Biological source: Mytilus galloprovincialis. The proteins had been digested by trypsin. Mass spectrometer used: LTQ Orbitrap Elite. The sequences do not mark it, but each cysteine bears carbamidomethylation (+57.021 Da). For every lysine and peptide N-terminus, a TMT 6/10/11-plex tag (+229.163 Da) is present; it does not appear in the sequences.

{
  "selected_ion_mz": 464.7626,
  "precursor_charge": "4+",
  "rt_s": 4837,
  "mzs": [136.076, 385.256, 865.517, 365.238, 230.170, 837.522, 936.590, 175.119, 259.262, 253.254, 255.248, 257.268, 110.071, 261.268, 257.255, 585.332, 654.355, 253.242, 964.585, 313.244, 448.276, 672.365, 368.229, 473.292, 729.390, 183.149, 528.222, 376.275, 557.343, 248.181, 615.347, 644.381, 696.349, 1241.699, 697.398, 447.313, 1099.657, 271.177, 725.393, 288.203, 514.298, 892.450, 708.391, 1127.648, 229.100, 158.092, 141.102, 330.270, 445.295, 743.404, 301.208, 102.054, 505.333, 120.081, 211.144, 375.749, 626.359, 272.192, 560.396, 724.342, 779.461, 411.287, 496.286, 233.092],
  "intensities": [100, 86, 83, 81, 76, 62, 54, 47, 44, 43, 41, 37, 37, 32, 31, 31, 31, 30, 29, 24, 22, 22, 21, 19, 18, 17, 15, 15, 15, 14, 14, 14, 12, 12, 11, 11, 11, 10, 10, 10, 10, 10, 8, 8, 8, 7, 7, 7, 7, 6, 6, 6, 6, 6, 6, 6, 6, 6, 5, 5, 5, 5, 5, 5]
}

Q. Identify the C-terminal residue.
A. The residue is arginine (R).

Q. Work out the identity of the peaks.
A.
imm E 102.05
imm Y 136.08
y1-17 158.09
y1 175.12
whole tag 230.17
y2-17 271.18
y2 288.20
y3-17 368.23
y3 385.26
y4-18 496.29
y4 514.30
y5 615.35
y6 729.39
a3 837.52
b3 865.52
y7 892.45
a4 936.59
b4 964.59
a5 1099.66
b5 1127.65
b6 1241.70

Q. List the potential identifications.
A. DKYVYNTEPLR
Probability correct: 0.99

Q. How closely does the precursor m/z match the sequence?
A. Referenced to the computed m/z of 464.7634, the error is -1.7 ppm.

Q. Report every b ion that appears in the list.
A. b3, b4, b5 and b6.